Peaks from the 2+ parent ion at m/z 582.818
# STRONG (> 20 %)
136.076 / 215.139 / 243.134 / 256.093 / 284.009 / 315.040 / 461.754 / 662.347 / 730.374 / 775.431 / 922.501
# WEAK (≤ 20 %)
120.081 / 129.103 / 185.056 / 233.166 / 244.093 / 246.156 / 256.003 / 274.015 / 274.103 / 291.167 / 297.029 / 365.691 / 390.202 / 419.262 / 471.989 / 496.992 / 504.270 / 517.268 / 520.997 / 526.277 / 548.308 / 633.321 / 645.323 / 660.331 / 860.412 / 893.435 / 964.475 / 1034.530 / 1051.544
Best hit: IEFINEKGSK
Assignment confidence: 99%
Runners-up: none in contention
Molecular formula: C52H85N13O17
Monoisotopic mass: 1163.6186 Da
Share of listed intensity explained: 50%
Residues whose order the peaks leave open: G8-K10
Fragment matches:
291.167,y3
419.262,y4
548.308,y5
662.347,y6
775.431,y7
922.501,y8
461.754,y8++
1051.544,y9
526.277,y9++
243.134,b2
390.202,b3
129.103,y1-H2O
645.323,y6-NH3
517.268,y9-H2O++
215.139,a2
244.093,internal NE
120.081,Imm-F

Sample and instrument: organism=Homo sapiens. For digestion, trypsin was used. Fragmentation used: HCD.